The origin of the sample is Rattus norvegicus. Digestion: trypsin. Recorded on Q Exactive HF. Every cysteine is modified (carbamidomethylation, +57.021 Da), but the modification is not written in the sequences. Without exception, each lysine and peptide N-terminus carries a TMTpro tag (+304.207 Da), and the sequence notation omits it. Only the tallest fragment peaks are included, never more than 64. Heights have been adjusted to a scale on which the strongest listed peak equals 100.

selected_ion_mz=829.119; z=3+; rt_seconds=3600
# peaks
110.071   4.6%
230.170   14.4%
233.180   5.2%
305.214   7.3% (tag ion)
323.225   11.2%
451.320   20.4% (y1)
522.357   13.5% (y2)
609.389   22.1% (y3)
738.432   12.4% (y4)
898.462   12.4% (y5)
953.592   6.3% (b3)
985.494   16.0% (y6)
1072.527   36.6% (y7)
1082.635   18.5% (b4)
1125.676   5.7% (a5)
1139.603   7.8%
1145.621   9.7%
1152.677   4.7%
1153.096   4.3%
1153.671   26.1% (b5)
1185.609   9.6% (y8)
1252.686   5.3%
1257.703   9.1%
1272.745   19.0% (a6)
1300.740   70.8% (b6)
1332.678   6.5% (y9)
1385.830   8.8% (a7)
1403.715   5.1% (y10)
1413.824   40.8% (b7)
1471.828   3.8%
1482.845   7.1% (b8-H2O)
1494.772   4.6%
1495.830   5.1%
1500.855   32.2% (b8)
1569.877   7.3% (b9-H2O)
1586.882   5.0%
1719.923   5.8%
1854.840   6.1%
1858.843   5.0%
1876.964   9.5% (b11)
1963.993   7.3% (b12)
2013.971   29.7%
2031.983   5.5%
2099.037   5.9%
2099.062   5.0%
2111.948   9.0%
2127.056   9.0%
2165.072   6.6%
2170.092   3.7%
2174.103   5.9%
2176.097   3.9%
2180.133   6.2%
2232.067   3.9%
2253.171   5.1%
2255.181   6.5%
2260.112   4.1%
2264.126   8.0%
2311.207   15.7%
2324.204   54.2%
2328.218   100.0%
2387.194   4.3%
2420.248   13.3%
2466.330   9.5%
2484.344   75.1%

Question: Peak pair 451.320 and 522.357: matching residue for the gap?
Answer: The observed gap, 71.037, agrees with the residue mass of alanine (A), 71.037.

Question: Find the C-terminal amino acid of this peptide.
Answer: Residue: lysine (K).

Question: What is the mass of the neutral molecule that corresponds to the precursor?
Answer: By the relation M = (m/z − 1.00728) × 3, M is 2484.335 Da.

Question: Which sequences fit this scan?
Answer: SKEEAFISSCESAK
Reliability: 99%

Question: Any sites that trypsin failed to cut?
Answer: 1, after K2.

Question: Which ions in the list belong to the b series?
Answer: b3, b4, b5, b6, b7, b8, b11 and b12.

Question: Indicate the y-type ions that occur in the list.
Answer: y1, y2, y3, y4, y5, y6, y7, y8, y9 and y10.